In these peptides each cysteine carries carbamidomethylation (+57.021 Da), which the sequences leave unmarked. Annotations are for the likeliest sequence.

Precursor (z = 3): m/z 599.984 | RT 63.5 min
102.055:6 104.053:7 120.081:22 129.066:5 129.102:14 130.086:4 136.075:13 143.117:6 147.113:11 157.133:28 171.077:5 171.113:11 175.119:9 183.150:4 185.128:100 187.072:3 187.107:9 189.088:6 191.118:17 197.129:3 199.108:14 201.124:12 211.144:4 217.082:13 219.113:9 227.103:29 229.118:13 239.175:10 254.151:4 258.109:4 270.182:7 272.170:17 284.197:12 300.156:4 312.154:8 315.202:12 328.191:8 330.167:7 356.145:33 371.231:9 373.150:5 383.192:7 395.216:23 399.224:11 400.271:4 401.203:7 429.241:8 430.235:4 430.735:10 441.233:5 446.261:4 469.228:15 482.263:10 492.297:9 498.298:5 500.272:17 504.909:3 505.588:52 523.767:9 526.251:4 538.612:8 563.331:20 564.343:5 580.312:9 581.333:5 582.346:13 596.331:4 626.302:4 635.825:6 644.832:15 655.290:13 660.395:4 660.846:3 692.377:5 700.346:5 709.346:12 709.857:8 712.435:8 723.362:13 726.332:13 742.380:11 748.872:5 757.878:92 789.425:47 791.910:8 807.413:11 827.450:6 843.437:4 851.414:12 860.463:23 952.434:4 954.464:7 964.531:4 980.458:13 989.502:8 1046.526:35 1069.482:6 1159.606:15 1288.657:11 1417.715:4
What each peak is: {"y1": 175.12, "y2": 272.17, "y3": 400.27, "y4": 563.33, "y5": 692.38, "y6": 789.43, "y6++": 395.22, "y7": 860.46, "y7++": 430.74, "y8": 989.50, "y9": 1046.53, "y9++": 523.77, "y10": 1159.61, "y10++": 580.31, "y11": 1288.66, "y11++": 644.83, "y12++": 709.35, "y13++": 757.88, "y13+++": 505.59, "y14++": 807.41, "y14+++": 538.61, "b2": 185.13, "b3": 284.20, "y7-NH3": 843.44, "y11-H2O++": 635.83, "y12-H2O++": 700.35, "y13-H2O++": 748.87, "a2": 157.13, "AV-CO internal": 143.12, "AV internal": 171.11, "GE internal": 187.07, "VP internal": 197.13, "PE-CO internal": 199.11, "PE internal": 227.10, "GEA internal": 258.11, "ELG internal": 300.16, "PEE internal": 356.15, "PEEL internal": 469.23, "PEELG internal": 526.25, "PEELGE internal": 655.29, "imm(E)": 102.06, "imm(Y)": 136.08}
Best candidate: IAVPEELGEAPEYKPR
Confidence in the match: 0.99
Intensity explained: 62%
Backbone bonds with an ion: 14 of 15
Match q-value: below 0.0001
Observed mass: 1796.930 Da
Order not fixed by the main ion series: I1-A2

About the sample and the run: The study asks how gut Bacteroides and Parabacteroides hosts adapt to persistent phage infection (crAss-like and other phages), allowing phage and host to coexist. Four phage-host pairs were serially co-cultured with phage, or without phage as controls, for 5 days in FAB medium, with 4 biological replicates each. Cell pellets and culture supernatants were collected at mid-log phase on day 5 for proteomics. The proteins underwent trypsin digestion. Run on Orbitrap Exploris 480, fragmented with HCD.